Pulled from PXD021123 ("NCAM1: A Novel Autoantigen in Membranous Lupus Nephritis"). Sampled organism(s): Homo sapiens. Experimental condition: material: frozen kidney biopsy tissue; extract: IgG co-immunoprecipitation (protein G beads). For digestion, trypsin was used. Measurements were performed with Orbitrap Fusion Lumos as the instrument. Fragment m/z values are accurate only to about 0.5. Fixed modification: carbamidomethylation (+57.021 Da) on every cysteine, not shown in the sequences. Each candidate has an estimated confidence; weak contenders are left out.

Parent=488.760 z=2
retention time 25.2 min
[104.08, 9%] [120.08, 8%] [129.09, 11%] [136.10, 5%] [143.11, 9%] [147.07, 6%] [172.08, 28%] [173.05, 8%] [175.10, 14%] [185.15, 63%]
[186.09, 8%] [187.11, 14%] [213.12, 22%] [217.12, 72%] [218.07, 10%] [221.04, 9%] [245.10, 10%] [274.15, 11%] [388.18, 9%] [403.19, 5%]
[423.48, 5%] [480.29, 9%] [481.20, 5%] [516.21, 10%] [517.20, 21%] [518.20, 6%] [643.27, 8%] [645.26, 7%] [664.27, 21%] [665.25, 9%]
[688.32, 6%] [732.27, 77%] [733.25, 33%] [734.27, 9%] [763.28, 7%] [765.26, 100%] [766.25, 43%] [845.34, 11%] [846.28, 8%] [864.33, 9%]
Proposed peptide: MISELEVR
Confidence in the match: very high, 99%
Molecular formula: C41H73N11O14S | Theoretical neutral mass: 975.5059 Da | Intensity explained: 34% | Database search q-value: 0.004 | Protein match: Myosin-11 (MYH11, P35749) | Position in protein: 1035-1042 | Observed mass: 975.505 Da | Specificity: one end was not made by the enzyme
Identified fragments:
- 175.10: y1
- 274.15: y2
- 403.19: y3
- 516.21: y4
- 645.26: y5
- 732.27: y6
- 845.34: y7
- 245.10: b2
- 217.12: a2
- 733.25: y6 isotope